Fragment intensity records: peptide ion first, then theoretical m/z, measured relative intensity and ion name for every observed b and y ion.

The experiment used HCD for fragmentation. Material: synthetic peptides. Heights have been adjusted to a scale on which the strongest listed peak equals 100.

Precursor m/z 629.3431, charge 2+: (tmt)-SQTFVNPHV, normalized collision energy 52
* 255.145 : 47% y2
* 317.202 : 36% b1
* 352.198 : 5% y3
* 445.261 : 67% b2
* 546.308 : 100% b3
* 693.377 : 50% b4
* 792.445 : 9% b5
* 906.488 : 4% b6

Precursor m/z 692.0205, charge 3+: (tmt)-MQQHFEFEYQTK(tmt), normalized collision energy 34
* 361.211 : 4% b1
* 376.276 : 28% y1
* 377.697 : 77% b4^2+
* 451.231 : 37% b5^2+
* 477.323 : 56% y2
* 489.269 : 10% b2
* 515.753 : 100% b6^2+
* 589.287 : 31% b7^2+
* 605.382 : 37% y3
* 617.328 : 46% b3
* 653.808 : 50% b8^2+
* 729.367 : 2% y9^2+
* 735.340 : 8% b9^2+
* 754.387 : 27% b4
* 768.445 : 40% y4
* 799.369 : 3% b10^2+
* 897.488 : 19% y5
* 901.455 : 5% b5
* 1030.498 : 5% b6
* 1044.556 : 16% y6
* 1173.599 : 11% y7
* 1177.566 : 2% b7
* 1306.609 : 3% b8
* 1320.667 : 4% y8

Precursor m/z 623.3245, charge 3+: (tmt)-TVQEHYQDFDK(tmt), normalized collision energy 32
* 376.276 : 36% y1
* 412.727 : 100% b5^2+
* 430.286 : 7% b2
* 441.232 : 3% y5^2+
* 491.303 : 21% y2
* 494.258 : 22% b6^2+
* 522.764 : 3% y6^2+
* 591.293 : 9% y7^2+
* 615.801 : 29% b8^2+
* 638.371 : 36% y3
* 687.387 : 73% b4
* 746.849 : 6% b10^2+
* 753.398 : 52% y4
* 824.446 : 27% b5
* 881.457 : 37% y5
* 987.510 : 4% b6
* 1044.520 : 27% y6
* 1181.579 : 3% y7

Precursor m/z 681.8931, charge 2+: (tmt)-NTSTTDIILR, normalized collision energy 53
* 175.119 : 100% y1
* 288.203 : 14% y2
* 344.213 : 42% b1
* 401.287 : 6% y3
* 445.261 : 22% b2
* 514.371 : 24% y4
* 532.293 : 17% b3
* 633.341 : 8% b4
* 734.388 : 4% b5
* 849.415 : 33% b6

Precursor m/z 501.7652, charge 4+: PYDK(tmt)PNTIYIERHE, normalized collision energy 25
* 367.208 : 80% b4^2+
* 376.150 : 13% b3
* 423.709 : 27% y6^2+
* 424.551 : 7% y10^3+
* 472.756 : 13% b6^2+
* 523.279 : 60% b7^2+
* 543.637 : 13% y11^3+
* 570.263 : 27% y4
* 579.821 : 13% b8^2+
* 581.979 : 40% y12^3+
* 619.667 : 7% b13^3+
* 636.323 : 100% y10^2+
* 683.347 : 33% y5
* 733.408 : 13% b4
* 846.410 : 60% y6